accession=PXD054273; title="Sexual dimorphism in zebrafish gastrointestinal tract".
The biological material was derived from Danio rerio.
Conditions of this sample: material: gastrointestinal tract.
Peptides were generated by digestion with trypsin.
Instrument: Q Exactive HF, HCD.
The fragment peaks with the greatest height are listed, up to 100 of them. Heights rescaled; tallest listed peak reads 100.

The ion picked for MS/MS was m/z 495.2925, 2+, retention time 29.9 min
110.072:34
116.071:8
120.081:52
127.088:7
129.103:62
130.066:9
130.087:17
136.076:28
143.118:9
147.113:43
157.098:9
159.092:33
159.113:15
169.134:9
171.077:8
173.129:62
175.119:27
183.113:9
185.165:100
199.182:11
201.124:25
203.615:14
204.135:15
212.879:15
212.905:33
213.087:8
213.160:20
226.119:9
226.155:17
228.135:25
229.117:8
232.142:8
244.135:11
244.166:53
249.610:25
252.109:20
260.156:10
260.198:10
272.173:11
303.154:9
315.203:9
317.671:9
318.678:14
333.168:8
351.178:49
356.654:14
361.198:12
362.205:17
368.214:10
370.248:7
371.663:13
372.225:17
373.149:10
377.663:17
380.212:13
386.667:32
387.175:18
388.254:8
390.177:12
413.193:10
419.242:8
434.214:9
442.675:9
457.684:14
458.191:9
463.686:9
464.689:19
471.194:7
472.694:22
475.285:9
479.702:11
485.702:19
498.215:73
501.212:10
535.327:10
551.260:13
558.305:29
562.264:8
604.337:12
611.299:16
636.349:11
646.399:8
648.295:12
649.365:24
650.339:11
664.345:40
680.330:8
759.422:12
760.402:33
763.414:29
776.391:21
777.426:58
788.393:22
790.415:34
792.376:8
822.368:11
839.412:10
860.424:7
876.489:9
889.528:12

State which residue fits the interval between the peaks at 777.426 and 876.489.
The gap equals 99.063 and corresponds to valine (V), which has a residue mass of 99.068.

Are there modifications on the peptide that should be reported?
None to report.

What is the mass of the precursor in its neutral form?
Using (m/z − 1.00728) × 2, the mass is 988.570 Da.

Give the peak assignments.
120.081 Imm-F, 129.103 y1-H2O, 130.087 y1-NH3, 147.113 y1, 185.165 a2, 213.160 b2, 260.198 y2, 370.248 y3-H2O, 388.254 y3, 390.177 int. QNF, 535.327 y4, 649.365 y5, 760.402 y6-NH3, 777.426 y6, 876.489 y7

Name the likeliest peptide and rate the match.
- LVQNFQIK | 99%
Probably mixed in: HNVM[+15.9949]ISTEWGAPK, 3+, precursor 495.91. Ions: 244.166 y2, 252.109 b2, 315.203 y3, 351.178 b3, 372.225 y4, 498.215 b4, 558.305 y5, 611.299 b5, 788.393 y7